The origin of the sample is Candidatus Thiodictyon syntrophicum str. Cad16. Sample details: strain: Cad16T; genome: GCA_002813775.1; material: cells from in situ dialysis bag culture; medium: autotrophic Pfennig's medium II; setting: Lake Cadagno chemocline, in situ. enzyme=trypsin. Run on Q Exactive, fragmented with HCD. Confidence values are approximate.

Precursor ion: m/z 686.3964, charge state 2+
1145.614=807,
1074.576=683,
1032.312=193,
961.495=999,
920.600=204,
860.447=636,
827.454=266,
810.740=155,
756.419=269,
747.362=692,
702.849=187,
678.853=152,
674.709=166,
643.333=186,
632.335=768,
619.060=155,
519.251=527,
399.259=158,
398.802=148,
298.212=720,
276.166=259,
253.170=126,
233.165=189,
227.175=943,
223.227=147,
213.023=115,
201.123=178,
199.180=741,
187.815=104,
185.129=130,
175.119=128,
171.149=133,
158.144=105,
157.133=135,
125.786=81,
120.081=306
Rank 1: LLALTLDLGGETR
Probability correct: 0.99
Modified residues: none
Elemental formula: C60H106N16O20
Error: +1.0 ppm
Share of listed intensity explained: 70%
Backbone bonds with an ion: 9 of 12
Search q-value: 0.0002
Stretches of unproven order: G9-E11
Matched peaks:
1145.614=807 = y11,
1074.576=683 = y10,
1032.312=193 = none,
961.495=999 = y9,
920.600=204 = none,
860.447=636 = y8,
827.454=266 = none,
810.740=155 = none,
756.419=269 = none,
747.362=692 = y7,
702.849=187 = none,
678.853=152 = none,
674.709=166 = none,
643.333=186 = none,
632.335=768 = y6,
619.060=155 = none,
519.251=527 = y5,
399.259=158 = int. LALT,
398.802=148 = none,
298.212=720 = b3,
276.166=259 = y2,
253.170=126 = none,
233.165=189 = none,
227.175=943 = b2,
223.227=147 = none,
213.023=115 = none,
201.123=178 = none,
199.180=741 = a2,
187.815=104 = none,
185.129=130 = int. LA,
175.119=128 = y1,
171.149=133 = none,
158.144=105 = none,
157.133=135 = int. LA-CO,
125.786=81 = none,
120.081=306 = none